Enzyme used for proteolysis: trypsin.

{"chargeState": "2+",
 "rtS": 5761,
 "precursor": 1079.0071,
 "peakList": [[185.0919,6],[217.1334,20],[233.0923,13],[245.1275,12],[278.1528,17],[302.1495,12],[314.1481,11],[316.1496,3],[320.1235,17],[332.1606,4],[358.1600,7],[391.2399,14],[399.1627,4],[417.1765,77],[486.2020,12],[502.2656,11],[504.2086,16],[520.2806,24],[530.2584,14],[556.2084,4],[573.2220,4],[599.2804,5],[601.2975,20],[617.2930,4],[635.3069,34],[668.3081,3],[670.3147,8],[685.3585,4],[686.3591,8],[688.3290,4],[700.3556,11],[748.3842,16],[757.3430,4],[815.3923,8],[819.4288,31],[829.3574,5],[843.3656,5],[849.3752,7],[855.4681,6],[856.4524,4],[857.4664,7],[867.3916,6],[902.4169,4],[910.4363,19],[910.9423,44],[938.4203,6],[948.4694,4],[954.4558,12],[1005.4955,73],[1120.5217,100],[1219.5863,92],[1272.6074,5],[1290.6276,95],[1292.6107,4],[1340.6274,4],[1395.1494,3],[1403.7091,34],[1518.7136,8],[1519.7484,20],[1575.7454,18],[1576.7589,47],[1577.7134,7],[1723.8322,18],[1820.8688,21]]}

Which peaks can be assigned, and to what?
278.1528 y2; 391.2399 y3; 520.2806 y4; 635.3069 y5; 748.3842 y6; 819.4288 y7; 948.4694 y8; 1005.4955 y9; 1120.5217 y10; 1219.5863 y11; 1290.6276 y12; 1403.7091 y13; 1518.7136 y14; 1575.7454 y15; 910.4363 y17²⁺; 867.3916 b8; 938.4203 b9; 502.2656 y4-H2O; 617.2930 y5-H2O; 601.2975 y11-H2O²⁺; 1272.6074 y12-H2O; 233.0923 b2-H2O; 320.1235 b3-H2O; 417.1765 b4-H2O; 849.3752 b8-H2O; 185.0919 int. SP; 217.1334 int. PF-CO; 245.1275 int. PF; 302.1495 int. PFG; 314.1481 int. SPF-H2O; 332.1606 int. SPF; 358.1600 int. IDE; 530.2584 int. PFGDL

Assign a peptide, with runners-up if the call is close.
YSSPFGDLAVDGEAIDELMK [99%]